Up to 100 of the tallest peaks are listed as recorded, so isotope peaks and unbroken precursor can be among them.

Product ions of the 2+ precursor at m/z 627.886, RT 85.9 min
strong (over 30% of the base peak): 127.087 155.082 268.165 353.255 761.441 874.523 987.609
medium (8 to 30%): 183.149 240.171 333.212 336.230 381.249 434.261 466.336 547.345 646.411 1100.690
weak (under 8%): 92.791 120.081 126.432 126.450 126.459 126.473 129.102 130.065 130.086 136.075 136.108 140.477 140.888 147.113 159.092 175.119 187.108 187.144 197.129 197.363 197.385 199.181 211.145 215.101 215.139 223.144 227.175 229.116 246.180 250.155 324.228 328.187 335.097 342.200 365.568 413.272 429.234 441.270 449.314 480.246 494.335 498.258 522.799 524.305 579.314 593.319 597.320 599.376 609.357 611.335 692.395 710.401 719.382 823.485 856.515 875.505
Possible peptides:
* GPLLIDVLTSVK [0.99]
Mods: none; Matched intensity: 89%; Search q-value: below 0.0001; From protein: Sulfite reductase [NADPH] subunit beta (SMACR_07163, A0A8S8ZTY8)
Explained peaks: 127.087: a2, 129.102: y1-H2O, 130.086: y1-NH3, 147.113: y1, 155.082: b2, 183.149: int. PL-CO, 187.108: int. SV, 187.144: int. LT-CO, 197.129: int. LT-H2O, 199.181: int. LL-CO, 211.145: int. PL, 215.101: int. DV, 215.139: int. LT, 227.175: int. LL, 229.116: int. ID, 240.171: a3, 246.180: y2, 250.155: b3-H2O, 268.165: b3, 324.228: int. PLL, 328.187: int. IDV, 333.212: y3, 342.200: int. LID, 353.255: a4, 381.249: b4, 429.234: int. DVLT, 434.261: y4, 441.270: int. LIDV, 466.336: a5, 494.335: b5, 547.345: y5, 599.376: y11^2+, 609.357: b6, 646.411: y6, 761.441: y7, 856.515: y8-H2O, 874.523: y8, 987.609: y9, 1100.690: y10

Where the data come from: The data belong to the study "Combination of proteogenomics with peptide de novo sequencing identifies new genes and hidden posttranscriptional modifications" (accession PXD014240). The sample was sourced from Sordaria macrospora. Sample conditions: strain: R19027 (wild type); genotype: wild type; genome: PRJNA391581; material: mycelium; time: 7 days; medium: BMM liquid medium; method: trypsin digestion, pH 8. The digestion used trypsin.